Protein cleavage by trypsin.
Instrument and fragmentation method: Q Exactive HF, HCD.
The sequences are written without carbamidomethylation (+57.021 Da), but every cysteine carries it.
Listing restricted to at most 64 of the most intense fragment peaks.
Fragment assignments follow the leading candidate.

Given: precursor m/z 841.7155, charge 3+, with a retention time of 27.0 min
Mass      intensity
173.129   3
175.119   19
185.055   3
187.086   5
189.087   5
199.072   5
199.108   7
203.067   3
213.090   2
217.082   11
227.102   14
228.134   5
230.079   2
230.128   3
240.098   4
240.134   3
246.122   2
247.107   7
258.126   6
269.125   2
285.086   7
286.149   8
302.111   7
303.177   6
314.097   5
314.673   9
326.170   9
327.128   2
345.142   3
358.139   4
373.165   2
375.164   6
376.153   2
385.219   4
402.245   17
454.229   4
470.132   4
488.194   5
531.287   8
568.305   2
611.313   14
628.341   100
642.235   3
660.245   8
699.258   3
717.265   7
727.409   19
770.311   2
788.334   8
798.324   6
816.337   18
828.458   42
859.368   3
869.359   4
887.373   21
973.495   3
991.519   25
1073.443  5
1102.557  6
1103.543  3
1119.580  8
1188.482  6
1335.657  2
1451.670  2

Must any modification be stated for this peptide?
No, there is none to report.

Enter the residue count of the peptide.
The peptide is 22 residues long.

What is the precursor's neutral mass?
Take the m/z, subtract 1.00728, multiply what remains by 3, and you get 2522.125 Da.

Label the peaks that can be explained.
ion	m/z
y1	175.119
int DS-H2O	185.055
b3(2+)	187.086
int SE-CO	189.087
int SE-H2O	199.072
int PE-CO	199.108
int DS	203.067
int SE	217.082
int PE	227.102
int VQ	228.134
b2-H2O	240.134
y2-NH3	286.149
int WD	302.111
y2	303.177
y5(2+)	314.673
int VPE	326.170
int SEQ-H2O	327.128
int SEQ	345.142
y3-NH3	385.219
y3	402.245
int PEVQ	454.229
b4	488.194
y4	531.287
y5-NH3	611.313
y5	628.341
b6-H2O	642.235
b6	660.245
b7-H2O	699.258
b7	717.265
y6	727.409
b8-H2O	798.324
b8	816.337
y7	828.458
b9-H2O	869.359
b9	887.373
y8	991.519
b10	1073.443
y9-NH3	1102.557
y9	1119.580
b11	1188.482
y11	1335.657

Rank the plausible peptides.
KEDDGDGVAWDSEQYTVPEVQR
Match confidence: 99%

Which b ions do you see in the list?
b3, b4, b6, b7, b8, b9, b10 and b11.

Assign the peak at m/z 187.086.
m/z 187.086 is labelled b3(2+), which refers to the first 3 residues (KED), charge 2+.

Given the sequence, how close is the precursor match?
m/z calculated: 841.7139. Resulting error: +2.0 ppm.